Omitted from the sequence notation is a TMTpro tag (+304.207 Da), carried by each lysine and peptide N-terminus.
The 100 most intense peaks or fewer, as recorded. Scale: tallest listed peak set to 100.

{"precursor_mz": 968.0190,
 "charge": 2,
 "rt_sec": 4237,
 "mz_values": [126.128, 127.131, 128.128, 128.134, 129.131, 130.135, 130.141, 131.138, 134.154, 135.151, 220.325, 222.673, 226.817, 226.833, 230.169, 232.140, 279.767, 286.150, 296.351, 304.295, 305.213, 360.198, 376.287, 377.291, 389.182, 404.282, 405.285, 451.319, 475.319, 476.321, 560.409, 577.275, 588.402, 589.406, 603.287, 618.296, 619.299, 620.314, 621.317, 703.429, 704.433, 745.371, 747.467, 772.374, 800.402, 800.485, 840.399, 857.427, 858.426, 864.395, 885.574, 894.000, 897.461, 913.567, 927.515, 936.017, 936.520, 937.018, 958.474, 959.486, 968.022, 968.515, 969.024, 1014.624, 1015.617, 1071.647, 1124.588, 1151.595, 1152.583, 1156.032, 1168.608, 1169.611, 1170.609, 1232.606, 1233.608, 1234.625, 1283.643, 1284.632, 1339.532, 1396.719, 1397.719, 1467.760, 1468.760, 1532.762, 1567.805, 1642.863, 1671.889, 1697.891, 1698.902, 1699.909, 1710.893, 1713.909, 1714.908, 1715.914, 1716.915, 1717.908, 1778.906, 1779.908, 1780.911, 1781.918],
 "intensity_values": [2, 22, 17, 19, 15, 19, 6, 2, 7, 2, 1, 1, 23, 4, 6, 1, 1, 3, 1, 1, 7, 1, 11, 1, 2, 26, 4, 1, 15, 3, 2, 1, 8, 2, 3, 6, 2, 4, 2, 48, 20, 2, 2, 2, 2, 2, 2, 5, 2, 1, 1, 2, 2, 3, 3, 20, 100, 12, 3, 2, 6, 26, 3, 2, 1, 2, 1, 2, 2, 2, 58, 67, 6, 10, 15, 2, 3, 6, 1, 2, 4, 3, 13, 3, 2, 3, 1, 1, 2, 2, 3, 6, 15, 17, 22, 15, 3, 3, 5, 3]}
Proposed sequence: VALDPLTGPM[Oxidation]PYQGR
How sure: 99%
Theoretical neutral mass: 1934.0256 Da | Precursor error: -1.1 ppm | Matched intensity: 58% | Observed mass: 1934.023 Da
Marked peaks:
  126.128 reporter ion
  127.131 reporter ion
  128.128 reporter ion
  128.134 reporter ion
  129.131 reporter ion
  130.135 reporter ion
  130.141 reporter ion
  131.138 reporter ion
  134.154 reporter ion
  135.151 reporter ion
  232.140 y2
  305.213 tag ion
  360.198 y3
  376.287 a1
  377.291 a1 M+1
  389.182 int PYQ
  404.282 b1
  405.285 b1 M+1
  475.319 b2
  476.321 b2 M+1
  560.409 a3
  588.402 b3
  589.406 b3 M+1
  603.287 y5-NH3
  620.314 y5
  621.317 y5 M+1
  703.429 b4
  704.433 b4 M+1
  800.402 y7-CH4SO
  800.485 b5
  857.427 y8-CH4SO
  858.426 y8-CH4SO M+1
  864.395 y7
  885.574 a6
  913.567 b6
  936.017 p-CH4SO++
  958.474 y9-CH4SO
  959.486 y9-CH4SO M+1
  968.022 p++
  1168.608 y11-CH4SO
  1169.611 y11-CH4SO M+1
  1170.609 y11-CH4SO M+2
  1232.606 y11
  1233.608 y11 M+1
  1283.643 y12-CH4SO
  1396.719 y13-CH4SO
  1467.760 y14-CH4SO

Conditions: Cleavage enzyme: trypsin. The experiment used Orbitrap Fusion Lumos as its mass spectrometer.